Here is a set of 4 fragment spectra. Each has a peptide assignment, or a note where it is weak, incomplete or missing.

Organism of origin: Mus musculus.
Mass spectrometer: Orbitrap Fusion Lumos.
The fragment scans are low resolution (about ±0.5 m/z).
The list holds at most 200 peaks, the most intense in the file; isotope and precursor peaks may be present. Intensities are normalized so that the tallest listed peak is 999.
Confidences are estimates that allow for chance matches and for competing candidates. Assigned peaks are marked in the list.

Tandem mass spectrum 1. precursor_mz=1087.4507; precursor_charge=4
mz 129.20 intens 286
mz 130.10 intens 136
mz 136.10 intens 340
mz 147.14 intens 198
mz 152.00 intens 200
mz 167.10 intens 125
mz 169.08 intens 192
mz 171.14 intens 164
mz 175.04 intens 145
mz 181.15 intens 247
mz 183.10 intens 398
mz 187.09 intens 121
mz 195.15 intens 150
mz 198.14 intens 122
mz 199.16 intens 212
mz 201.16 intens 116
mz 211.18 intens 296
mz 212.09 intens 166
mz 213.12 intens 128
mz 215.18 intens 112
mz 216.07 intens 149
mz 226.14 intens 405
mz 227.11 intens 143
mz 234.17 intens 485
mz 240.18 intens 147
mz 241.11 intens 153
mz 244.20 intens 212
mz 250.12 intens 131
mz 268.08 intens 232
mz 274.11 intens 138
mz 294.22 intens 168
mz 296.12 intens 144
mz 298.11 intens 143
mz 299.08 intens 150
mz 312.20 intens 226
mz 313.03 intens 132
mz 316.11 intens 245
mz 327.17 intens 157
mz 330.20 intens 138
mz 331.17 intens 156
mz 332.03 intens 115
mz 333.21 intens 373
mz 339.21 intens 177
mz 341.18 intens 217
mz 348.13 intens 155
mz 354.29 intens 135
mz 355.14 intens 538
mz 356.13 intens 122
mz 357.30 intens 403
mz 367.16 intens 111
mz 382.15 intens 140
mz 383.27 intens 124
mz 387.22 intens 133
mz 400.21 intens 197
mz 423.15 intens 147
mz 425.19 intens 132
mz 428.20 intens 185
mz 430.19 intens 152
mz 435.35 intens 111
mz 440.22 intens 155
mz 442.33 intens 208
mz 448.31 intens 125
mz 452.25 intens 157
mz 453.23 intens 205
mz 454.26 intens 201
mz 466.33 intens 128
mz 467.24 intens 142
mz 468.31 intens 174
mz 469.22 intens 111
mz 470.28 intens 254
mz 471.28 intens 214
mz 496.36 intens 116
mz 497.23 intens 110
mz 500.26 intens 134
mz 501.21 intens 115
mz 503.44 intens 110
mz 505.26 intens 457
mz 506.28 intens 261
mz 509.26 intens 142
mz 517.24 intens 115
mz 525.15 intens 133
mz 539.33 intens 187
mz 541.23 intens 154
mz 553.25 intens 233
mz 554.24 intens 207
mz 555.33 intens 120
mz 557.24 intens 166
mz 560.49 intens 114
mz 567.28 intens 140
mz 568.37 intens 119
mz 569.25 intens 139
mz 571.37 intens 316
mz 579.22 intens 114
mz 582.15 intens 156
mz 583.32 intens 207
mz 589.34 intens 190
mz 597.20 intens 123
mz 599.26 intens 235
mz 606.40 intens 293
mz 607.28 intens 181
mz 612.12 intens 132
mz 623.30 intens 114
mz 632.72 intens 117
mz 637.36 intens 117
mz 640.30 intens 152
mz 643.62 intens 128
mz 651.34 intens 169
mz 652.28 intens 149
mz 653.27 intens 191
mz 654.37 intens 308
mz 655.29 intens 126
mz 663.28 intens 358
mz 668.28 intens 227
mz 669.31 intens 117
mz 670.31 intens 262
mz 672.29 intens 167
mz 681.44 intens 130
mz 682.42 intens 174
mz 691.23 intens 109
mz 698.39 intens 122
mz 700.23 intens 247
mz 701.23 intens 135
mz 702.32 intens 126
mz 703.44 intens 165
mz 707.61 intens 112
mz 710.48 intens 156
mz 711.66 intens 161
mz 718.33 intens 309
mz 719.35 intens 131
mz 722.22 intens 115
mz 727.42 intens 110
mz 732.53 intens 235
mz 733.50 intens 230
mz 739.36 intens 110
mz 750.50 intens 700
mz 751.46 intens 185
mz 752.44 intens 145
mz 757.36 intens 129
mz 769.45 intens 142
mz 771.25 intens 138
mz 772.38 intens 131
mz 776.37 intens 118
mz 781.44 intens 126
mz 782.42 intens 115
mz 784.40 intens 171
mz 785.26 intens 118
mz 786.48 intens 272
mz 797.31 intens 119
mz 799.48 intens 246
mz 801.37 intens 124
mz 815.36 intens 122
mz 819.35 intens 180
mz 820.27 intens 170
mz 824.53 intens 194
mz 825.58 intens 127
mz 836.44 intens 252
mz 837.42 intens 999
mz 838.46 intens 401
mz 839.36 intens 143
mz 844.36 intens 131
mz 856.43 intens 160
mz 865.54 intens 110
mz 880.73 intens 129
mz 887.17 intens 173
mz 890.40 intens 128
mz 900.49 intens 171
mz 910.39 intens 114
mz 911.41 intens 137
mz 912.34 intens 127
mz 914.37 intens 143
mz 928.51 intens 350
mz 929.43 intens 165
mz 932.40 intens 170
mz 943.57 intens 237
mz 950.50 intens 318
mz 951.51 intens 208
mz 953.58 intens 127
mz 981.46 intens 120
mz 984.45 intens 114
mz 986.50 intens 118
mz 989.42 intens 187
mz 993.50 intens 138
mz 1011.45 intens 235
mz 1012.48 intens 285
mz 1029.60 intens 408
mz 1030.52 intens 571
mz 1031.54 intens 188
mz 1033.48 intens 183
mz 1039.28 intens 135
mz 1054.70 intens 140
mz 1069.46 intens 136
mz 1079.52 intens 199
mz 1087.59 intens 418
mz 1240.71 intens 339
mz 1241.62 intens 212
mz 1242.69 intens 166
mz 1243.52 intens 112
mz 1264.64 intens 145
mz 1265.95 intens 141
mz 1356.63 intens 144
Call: unidentified
Precursor neutral mass: 4345.774 Da

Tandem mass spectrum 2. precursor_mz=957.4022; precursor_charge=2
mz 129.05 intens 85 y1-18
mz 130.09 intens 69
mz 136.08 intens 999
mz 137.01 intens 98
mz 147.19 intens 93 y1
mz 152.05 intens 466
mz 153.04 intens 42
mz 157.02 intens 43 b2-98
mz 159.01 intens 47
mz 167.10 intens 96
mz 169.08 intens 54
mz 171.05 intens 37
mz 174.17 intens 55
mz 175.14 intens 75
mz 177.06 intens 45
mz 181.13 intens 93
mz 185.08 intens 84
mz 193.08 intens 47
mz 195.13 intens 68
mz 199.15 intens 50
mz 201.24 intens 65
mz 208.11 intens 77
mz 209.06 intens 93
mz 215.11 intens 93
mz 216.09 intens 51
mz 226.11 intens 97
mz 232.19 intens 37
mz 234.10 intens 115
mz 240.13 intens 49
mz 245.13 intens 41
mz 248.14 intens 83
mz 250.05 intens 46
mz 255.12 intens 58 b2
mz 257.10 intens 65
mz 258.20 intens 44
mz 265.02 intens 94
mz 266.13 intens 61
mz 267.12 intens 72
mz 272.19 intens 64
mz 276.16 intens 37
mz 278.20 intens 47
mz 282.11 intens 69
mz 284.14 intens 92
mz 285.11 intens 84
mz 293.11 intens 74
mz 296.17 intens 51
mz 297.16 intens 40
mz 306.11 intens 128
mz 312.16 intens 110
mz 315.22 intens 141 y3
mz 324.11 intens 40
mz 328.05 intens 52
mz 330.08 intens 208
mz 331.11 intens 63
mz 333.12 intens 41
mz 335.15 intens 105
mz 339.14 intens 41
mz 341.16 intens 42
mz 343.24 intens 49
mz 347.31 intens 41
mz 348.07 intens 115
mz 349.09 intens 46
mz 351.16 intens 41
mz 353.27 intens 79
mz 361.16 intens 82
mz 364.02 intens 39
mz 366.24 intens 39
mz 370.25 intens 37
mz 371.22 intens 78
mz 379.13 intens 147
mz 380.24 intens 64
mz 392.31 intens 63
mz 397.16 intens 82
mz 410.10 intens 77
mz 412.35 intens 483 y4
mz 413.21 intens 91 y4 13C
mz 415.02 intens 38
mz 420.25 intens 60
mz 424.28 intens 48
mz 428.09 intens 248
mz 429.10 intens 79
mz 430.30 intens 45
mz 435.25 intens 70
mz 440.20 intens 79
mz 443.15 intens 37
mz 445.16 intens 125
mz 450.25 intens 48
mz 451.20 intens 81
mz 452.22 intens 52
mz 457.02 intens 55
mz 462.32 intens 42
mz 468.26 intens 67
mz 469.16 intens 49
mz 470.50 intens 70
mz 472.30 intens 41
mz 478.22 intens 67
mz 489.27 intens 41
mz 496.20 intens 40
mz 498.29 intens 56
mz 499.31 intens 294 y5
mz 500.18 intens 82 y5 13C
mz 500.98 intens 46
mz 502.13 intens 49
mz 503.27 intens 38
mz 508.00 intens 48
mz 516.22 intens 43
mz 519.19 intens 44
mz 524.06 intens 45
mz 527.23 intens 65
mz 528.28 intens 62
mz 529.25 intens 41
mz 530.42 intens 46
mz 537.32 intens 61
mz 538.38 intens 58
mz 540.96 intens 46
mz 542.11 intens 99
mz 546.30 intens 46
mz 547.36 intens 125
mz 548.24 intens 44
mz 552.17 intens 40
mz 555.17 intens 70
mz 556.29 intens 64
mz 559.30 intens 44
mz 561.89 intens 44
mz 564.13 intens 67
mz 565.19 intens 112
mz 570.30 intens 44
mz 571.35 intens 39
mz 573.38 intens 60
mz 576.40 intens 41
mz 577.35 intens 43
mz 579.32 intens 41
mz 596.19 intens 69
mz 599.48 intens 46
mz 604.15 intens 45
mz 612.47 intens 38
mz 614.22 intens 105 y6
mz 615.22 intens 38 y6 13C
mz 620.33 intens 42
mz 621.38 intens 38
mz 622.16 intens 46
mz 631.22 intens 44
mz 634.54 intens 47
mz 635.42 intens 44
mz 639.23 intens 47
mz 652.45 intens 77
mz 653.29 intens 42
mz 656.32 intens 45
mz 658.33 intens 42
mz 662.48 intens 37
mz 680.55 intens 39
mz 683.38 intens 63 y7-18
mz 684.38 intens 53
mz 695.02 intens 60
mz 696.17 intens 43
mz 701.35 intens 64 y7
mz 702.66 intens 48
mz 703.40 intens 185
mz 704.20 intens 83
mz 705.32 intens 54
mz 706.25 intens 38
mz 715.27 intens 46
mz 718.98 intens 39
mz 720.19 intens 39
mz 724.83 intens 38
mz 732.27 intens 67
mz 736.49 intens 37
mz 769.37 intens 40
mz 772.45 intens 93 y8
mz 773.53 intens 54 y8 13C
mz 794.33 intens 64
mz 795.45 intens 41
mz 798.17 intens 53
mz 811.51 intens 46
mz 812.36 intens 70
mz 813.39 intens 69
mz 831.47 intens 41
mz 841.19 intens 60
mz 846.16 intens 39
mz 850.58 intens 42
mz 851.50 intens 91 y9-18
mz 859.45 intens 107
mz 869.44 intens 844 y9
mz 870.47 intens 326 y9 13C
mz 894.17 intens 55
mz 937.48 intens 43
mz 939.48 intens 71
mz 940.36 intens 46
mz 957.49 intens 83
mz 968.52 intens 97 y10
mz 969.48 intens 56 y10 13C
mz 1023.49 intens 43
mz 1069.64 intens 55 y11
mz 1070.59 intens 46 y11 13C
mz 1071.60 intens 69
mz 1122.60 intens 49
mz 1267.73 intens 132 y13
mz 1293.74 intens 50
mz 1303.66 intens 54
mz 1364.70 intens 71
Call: SS[Phospho]QPS[Phospho]PTTVPASDSPPAK [about even, 50%]; alternatively S[Phospho]SQPS[Phospho]PTTVPASDSPPAK [less likely, 25%]; alternatively SSQPS[Phospho]PT[Phospho]TVPASDSPPAK [less likely, 10%]; alternatively S[Phospho]S[Phospho]QPSPTTVPASDSPPAK [less likely, 10%]
These differ only in where the modification sits.
Precursor neutral mass: 1912.790 Da

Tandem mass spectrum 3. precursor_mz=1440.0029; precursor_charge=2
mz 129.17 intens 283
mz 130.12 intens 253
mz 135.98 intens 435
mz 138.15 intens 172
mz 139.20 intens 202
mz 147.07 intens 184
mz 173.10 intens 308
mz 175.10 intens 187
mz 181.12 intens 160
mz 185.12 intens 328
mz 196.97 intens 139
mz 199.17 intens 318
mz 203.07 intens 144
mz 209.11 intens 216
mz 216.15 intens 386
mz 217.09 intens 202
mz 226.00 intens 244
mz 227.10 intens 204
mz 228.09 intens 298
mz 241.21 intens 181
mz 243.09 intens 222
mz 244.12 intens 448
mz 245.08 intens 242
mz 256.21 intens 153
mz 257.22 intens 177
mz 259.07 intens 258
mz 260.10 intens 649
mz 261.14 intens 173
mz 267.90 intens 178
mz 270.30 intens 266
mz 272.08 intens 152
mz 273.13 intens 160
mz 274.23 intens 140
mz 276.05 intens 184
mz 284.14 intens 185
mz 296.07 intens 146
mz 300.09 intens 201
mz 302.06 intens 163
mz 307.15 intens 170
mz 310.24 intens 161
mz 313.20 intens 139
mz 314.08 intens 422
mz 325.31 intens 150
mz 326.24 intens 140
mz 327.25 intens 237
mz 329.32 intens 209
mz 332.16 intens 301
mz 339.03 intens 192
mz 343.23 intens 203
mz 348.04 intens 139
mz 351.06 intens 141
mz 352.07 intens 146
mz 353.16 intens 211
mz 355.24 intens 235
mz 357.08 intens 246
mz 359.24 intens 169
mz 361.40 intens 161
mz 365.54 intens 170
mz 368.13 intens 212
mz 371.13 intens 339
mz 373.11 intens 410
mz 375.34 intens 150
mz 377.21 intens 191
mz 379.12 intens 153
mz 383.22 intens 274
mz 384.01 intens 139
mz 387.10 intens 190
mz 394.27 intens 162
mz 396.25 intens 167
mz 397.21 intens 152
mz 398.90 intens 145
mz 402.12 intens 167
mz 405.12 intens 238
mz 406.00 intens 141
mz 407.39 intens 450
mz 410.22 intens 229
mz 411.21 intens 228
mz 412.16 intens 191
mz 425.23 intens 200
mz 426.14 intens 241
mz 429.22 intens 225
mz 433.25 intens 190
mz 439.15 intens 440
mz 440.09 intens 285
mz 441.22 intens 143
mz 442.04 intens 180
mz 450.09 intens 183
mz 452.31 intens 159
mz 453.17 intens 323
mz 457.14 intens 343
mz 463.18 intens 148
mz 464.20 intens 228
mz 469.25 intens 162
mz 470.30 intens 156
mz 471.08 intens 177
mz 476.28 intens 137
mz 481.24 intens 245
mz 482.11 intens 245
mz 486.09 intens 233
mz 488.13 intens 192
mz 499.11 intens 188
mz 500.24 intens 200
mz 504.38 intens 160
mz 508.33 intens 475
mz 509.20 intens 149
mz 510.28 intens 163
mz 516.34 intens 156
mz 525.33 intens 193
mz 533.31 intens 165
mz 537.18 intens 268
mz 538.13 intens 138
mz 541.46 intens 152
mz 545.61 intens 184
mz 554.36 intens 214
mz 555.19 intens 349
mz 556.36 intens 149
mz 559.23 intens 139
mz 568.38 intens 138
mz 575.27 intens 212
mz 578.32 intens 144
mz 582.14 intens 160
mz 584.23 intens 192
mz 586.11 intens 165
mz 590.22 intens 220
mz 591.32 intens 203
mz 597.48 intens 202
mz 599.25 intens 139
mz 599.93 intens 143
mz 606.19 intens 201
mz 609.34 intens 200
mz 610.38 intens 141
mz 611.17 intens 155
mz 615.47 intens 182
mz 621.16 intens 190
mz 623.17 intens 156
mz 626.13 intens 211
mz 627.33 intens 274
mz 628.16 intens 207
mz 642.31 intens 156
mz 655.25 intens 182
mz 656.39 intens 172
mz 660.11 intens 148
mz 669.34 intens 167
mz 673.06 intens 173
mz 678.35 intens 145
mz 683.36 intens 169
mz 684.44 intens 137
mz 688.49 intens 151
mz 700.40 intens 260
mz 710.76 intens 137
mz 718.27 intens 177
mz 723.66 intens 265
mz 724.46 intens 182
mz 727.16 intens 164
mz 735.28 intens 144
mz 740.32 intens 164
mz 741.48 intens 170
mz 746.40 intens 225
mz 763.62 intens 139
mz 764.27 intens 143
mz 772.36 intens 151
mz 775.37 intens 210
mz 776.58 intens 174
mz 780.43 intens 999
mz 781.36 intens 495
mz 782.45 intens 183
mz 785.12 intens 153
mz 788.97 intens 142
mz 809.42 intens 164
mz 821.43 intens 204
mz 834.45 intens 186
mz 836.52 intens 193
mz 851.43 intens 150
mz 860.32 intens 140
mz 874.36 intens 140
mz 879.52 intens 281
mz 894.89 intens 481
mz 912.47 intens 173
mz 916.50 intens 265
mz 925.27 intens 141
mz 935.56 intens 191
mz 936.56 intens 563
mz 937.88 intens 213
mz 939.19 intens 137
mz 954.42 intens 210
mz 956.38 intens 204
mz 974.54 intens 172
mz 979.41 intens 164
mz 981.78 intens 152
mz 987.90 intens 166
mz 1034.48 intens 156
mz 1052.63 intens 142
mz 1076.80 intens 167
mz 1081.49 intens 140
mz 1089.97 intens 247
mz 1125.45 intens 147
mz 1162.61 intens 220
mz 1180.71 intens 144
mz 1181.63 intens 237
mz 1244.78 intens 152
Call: no confident match
Precursor neutral mass: 2877.991 Da

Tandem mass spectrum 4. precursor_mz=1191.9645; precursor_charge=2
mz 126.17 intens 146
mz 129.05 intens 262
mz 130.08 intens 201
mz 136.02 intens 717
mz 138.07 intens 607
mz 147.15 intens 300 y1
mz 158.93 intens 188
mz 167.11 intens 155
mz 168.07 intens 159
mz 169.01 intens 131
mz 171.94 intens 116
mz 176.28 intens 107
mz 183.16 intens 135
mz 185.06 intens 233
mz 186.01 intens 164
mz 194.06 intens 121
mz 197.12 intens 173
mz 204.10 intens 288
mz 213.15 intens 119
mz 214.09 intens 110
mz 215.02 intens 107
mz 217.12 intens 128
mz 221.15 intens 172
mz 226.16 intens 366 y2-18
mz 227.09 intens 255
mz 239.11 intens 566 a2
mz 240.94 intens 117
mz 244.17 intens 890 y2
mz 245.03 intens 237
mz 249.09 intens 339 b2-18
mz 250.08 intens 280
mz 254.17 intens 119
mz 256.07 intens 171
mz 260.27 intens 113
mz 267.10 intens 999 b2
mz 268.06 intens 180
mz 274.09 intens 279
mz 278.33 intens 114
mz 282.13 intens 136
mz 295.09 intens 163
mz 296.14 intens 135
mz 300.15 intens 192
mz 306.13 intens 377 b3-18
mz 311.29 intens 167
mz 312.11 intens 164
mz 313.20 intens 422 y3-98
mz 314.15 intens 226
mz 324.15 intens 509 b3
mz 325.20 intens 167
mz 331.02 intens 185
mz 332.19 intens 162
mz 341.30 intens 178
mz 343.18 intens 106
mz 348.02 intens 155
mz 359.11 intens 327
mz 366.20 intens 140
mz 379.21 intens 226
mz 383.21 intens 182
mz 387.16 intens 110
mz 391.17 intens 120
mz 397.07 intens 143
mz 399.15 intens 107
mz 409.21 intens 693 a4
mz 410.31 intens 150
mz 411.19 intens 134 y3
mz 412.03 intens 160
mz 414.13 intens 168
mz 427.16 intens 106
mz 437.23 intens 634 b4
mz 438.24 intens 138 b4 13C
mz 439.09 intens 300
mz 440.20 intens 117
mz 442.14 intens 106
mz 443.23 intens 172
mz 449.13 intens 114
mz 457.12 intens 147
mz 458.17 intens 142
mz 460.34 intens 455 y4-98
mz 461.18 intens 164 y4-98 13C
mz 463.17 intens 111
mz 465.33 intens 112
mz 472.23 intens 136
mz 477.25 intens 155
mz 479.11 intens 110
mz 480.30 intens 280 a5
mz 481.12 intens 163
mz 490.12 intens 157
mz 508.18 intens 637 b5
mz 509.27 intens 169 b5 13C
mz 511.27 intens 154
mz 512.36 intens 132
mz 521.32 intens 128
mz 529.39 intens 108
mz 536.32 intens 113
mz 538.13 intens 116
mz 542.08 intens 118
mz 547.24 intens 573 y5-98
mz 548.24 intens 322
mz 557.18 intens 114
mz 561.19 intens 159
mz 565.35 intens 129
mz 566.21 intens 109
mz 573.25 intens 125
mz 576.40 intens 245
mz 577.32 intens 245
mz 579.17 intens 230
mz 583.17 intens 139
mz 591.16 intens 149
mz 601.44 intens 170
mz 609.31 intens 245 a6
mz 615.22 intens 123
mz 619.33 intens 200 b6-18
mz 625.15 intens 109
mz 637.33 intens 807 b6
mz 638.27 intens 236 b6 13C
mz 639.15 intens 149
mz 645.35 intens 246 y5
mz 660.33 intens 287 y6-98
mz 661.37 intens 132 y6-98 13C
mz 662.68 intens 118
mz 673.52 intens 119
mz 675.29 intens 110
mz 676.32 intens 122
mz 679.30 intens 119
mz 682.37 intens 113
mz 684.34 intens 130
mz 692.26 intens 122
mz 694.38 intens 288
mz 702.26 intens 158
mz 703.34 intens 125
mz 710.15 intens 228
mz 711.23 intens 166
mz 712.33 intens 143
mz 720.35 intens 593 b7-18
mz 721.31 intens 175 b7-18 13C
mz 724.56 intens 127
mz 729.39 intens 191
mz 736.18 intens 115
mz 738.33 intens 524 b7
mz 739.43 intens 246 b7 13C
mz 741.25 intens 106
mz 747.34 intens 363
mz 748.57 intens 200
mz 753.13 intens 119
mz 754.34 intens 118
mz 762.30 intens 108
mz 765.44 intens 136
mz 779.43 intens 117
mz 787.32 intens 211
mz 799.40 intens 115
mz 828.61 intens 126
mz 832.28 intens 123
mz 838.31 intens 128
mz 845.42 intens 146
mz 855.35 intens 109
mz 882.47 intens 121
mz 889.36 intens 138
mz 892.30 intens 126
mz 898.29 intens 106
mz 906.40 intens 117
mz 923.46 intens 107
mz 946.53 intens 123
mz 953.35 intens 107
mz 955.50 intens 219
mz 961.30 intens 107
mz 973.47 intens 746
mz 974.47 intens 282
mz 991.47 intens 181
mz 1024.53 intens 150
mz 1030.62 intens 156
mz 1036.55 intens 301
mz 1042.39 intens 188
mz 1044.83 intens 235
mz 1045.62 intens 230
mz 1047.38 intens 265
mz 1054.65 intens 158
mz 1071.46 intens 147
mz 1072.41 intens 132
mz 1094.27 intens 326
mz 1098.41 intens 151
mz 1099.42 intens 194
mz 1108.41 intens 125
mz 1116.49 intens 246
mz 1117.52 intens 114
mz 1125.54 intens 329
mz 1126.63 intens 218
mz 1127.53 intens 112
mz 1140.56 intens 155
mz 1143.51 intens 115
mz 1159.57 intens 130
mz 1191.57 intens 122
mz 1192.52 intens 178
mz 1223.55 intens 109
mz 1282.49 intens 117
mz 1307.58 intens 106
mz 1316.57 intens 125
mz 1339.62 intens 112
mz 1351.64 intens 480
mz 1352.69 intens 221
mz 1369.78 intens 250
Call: HEGLAETPETS[Phospho]PES[Phospho]LSFS[Phospho]PK [less likely, 35%]; alternatively HEGLAETPETS[Phospho]PES[Phospho]LS[Phospho]FSPK [less likely, 15%]; alternatively HEGLAETPET[Phospho]S[Phospho]PESLSFS[Phospho]PK [less likely, 10%]; alternatively HEGLAETPET[Phospho]SPES[Phospho]LSFS[Phospho]PK [less likely, 10%]; alternatively anything else [less likely, 30%]
These differ only in where the modification sits.
Precursor neutral mass: 2381.914 Da